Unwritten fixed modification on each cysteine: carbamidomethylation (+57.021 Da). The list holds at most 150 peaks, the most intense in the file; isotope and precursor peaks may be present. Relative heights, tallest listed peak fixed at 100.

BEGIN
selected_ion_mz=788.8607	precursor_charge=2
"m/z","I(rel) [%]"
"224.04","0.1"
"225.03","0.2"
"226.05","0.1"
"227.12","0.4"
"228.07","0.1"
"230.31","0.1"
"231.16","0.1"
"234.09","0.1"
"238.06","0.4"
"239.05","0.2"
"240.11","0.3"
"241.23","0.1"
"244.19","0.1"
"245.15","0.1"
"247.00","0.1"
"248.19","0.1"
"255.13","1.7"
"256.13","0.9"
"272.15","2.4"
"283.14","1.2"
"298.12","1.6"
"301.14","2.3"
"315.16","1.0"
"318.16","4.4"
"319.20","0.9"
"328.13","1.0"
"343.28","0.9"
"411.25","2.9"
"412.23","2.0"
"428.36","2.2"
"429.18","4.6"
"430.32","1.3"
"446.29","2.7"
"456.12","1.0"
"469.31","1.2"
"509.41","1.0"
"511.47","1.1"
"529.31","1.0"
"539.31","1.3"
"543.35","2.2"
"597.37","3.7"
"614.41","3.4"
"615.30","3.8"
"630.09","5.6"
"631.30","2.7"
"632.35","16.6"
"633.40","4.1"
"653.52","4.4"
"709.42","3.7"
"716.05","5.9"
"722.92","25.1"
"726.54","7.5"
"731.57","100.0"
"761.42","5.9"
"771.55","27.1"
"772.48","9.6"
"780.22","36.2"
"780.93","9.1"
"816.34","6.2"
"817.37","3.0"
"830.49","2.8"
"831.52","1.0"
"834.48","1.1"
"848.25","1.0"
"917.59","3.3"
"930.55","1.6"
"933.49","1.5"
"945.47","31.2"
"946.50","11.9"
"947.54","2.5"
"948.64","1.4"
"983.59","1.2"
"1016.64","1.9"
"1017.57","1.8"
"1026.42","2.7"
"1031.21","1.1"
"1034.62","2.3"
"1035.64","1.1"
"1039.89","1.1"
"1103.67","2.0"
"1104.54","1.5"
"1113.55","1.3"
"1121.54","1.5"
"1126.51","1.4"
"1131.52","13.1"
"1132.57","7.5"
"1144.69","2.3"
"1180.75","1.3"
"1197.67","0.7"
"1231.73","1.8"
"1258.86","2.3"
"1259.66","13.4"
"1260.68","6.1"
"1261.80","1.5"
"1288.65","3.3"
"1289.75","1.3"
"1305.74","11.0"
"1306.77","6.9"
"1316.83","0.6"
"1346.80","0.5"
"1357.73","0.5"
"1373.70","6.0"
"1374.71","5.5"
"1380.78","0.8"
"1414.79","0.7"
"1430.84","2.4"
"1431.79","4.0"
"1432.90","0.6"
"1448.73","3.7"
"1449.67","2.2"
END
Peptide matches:
1. DRPSSSWEWQNGK (prob. 99%)
Mods: none
Chemical formula: C68H97N21O23
Monoisotopic mass: 1575.7066 Da
Mass error: +0.1 ppm
Bonds covered: 9 of 12
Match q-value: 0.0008
Source protein: Bleomycin resistance protein (NWMN_2420, A0A0H3KF41)
Organism: Staphylococcus aureus
Neutral mass: 1575.707 Da
Order not shown by the fragments: P3-S5, S6-W7
Fragment ions:
  318.16 y3
  446.29 y4
  632.35 y5
  761.42 y6
  1034.62 y8
  1305.74 y11
  653.52 y11++
  731.57 y12++
  272.15 b2
  543.35 b5
  816.34 b7
  945.47 b8
  1131.52 b9
  1259.66 b10
  1373.70 b11
  1430.84 b12
  301.14 y3-NH3
  429.18 y4-NH3
  614.41 y5-H2O
  615.30 y5-NH3
  1288.65 y11-NH3
  780.22 parent-H2O++
  430.32 y4-NH3 isotope
  633.40 y5 isotope
  817.37 b7 isotope
  946.50 b8 isotope
  1035.64 y8 isotope
  1132.57 b9 isotope
  1260.68 b10 isotope
  1289.75 y11-NH3 isotope
  1306.77 y11 isotope
  1374.71 b11 isotope

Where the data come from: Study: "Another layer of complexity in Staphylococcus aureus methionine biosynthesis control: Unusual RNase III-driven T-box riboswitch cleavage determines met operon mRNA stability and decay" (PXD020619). Sample origin: Staphylococcus aureus subsp. aureus str. Newman. The sample: strain: Newman; material: cells; medium: chemically defined medium without methionine; treatment: methionine addition after methionine deprivation; dose: 10 mM methionine. Digestion of the proteins employed trypsin. Fragment tolerance: 0.5 m/z.